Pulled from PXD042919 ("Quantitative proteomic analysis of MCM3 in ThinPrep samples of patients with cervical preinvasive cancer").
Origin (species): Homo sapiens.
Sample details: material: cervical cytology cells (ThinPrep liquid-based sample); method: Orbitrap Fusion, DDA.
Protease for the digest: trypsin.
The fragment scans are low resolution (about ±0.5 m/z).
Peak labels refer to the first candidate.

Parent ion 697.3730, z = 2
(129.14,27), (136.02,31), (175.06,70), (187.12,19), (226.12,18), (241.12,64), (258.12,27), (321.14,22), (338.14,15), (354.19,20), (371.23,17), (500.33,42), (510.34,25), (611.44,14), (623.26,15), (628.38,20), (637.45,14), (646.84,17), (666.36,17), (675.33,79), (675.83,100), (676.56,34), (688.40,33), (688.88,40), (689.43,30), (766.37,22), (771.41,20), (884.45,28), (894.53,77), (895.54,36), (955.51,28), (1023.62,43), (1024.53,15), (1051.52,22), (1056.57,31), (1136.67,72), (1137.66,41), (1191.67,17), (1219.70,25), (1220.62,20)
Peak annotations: 175.06 y1, 338.14 y2, 510.34 y4, 623.26 y5, 766.37 y6, 894.53 y7, 1023.62 y8, 1136.67 y9, 646.84 y10^2, 258.12 b2, 371.23 b3, 500.33 b4, 628.38 b5, 771.41 b6, 884.45 b7, 955.51 b8, 1056.57 b9, 1219.70 b10, 321.14 y2-NH3, 241.12 b2-NH3, 354.19 b3-NH3, 611.44 b5-NH3, 1191.67 a10, 688.40 precursor-H2O^2, 136.02 immonium Y, 895.54 y7 M+1, 1024.53 y8 M+1, 1137.66 y9 M+1, 1220.62 b10 M+1
Interpretation: TRLEQE(me)IATYR, 0.90
Modifications: methylation on E6 | Theoretical neutral mass: 1392.7361 Da | Precursor mass error: -3.4 ppm | Matched intensity: 69% | Cleavages seen: 10 of 10 | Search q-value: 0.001